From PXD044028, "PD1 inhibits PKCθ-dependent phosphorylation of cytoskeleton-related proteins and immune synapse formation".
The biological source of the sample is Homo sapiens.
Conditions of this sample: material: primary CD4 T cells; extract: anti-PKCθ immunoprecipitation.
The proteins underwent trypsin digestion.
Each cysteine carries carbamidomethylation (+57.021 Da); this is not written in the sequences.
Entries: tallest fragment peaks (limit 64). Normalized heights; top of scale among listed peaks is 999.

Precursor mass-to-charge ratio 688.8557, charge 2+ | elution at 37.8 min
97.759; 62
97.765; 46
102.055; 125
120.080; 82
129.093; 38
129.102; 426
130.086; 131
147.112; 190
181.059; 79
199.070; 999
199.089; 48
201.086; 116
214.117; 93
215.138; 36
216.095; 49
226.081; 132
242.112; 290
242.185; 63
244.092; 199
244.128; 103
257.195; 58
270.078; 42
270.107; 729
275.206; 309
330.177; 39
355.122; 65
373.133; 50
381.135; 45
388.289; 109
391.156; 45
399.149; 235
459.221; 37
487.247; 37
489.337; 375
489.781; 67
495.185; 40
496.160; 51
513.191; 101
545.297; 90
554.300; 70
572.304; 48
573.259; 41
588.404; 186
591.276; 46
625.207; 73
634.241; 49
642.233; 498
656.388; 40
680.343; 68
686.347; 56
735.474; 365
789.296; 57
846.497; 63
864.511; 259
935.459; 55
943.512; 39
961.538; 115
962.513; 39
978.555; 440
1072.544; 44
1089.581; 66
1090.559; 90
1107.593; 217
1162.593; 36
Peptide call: TWQEISDEIKK
Est. probability: 90%
Alternative assignments: none close
Mods: none | Theoretical neutral mass: 1375.6983 Da | Error: -1.1 ppm | Bond coverage: 5 of 10 | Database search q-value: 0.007 | Precursor neutral mass: 1375.697 Da
Assigned peaks:
97.759; 62 "n/a"
97.765; 46 "n/a"
102.055; 125 "immonium E"
120.080; 82 "n/a"
129.093; 38 "n/a"
129.102; 426 "y1-H2O"
130.086; 131 "y1-NH3"
147.112; 190 "y1"
181.059; 79 "n/a"
199.070; 999 "n/a"
199.089; 48 "n/a"
201.086; 116 "n/a"
214.117; 93 "n/a"
215.138; 36 "n/a"
216.095; 49 "n/a"
226.081; 132 "n/a"
242.112; 290 "n/a"
242.185; 63 "n/a"
244.092; 199 "n/a"
244.128; 103 "n/a"
257.195; 58 "y2-H2O"
270.078; 42 "n/a"
270.107; 729 "n/a"
275.206; 309 "y2"
330.177; 39 "n/a"
355.122; 65 "n/a"
373.133; 50 "n/a"
381.135; 45 "n/a"
388.289; 109 "y3"
391.156; 45 "n/a"
399.149; 235 "n/a"
459.221; 37 "n/a"
487.247; 37 "n/a"
489.337; 375 "n/a"
489.781; 67 "n/a"
495.185; 40 "n/a"
496.160; 51 "n/a"
513.191; 101 "n/a"
545.297; 90 "y9 2+"
554.300; 70 "n/a"
572.304; 48 "n/a"
573.259; 41 "n/a"
588.404; 186 "n/a"
591.276; 46 "n/a"
625.207; 73 "n/a"
634.241; 49 "n/a"
642.233; 498 "n/a"
656.388; 40 "n/a"
680.343; 68 "precursor-NH3 2+"
686.347; 56 "n/a"
735.474; 365 "n/a"
789.296; 57 "n/a"
846.497; 63 "n/a"
864.511; 259 "n/a"
935.459; 55 "n/a"
943.512; 39 "y8-H2O"
961.538; 115 "y8"
962.513; 39 "n/a"
978.555; 440 "n/a"
1072.544; 44 "y9-NH3"
1089.581; 66 "y9"
1090.559; 90 "n/a"
1107.593; 217 "n/a"
1162.593; 36 "n/a"